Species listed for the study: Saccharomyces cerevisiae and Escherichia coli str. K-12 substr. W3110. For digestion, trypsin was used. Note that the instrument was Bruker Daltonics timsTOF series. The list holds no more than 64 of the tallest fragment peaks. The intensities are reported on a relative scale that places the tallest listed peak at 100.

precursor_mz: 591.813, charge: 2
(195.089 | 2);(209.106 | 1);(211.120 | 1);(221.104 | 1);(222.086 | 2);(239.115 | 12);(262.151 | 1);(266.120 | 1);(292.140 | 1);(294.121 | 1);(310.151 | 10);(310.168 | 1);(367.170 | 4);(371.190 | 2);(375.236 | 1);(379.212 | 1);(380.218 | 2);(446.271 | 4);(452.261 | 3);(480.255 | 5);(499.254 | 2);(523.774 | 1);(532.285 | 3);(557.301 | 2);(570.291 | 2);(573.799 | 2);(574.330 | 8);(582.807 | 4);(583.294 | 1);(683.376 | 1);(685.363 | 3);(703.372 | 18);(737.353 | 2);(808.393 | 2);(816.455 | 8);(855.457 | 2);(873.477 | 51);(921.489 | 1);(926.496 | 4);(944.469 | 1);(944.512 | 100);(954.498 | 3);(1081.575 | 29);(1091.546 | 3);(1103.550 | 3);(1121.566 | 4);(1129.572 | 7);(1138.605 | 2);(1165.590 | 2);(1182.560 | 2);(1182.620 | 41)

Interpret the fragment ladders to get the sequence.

For the precursor at m/z 591.813 in charge state 2+, the neutral mass is 1181.611 Da.

With water plus a proton (19.018) as the starting point, the y ladder from the C-terminus reads:
y2 262.151: +243.133 = tentatively D + K, or R + S, order unknown
y3 375.236: +113.085 = L/I
y4 446.271: +71.035 = A
y5 574.330: +128.059 = Q
y6 703.372: +129.042 = E
y7 816.455: +113.083 = L/I
y8 873.477: +57.022 = G
y9 944.512: +71.035 = A
y10 1081.575: +137.063 = H
Remainder from the last y ion to MH+: 101.04 = T

b ladder as read from the N-terminus, with a proton (1.007) as the base:
b2 239.115: +238.108 = tentatively H + T, order unknown
b3 310.151: +71.036 = A
b4 367.170: +57.019 = G
b5 480.255: +113.085 = L/I
b7 737.353: +257.098 = tentatively A + W, or C(+57.02) + P, or E + Q, order unknown
b8 808.393: +71.040 = A
From the final b ion to the full peptide (MH+, water subtracted): 356.22 = residues left unassigned

That gives THAGLEQAL[243.133 Da]; these steps do not settle the rest. L = Leu or Ile.

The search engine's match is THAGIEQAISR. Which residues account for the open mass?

243.133 = SR (calculated 243.133)
Whole peptide: calculated 1181.615 Da, measured 1181.611.

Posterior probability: 0.99
Assignments: 262.151 = y2, 375.236 = y3, 446.271 = y4, 574.330 = y5, 703.372 = y6, 816.455 = y7, 873.477 = y8, 944.512 = y9, 1081.575 = y10, 239.115 = b2, 310.151 = b3, 367.170 = b4, 480.255 = b5, 737.353 = b7, 808.393 = b8, 557.301 = y5-NH3, 685.363 = y6-H2O, 855.457 = y8-H2O, 926.496 = y9-H2O, 532.285 = y10-H2O²⁺, 221.104 = b2-H2O, 292.140 = b3-H2O, 211.120 = a2, 452.261 = a5, 582.807 = parent-H2O²⁺, 583.294 = parent-NH3²⁺, 1182.620 = parent, 371.190 = internal IEQ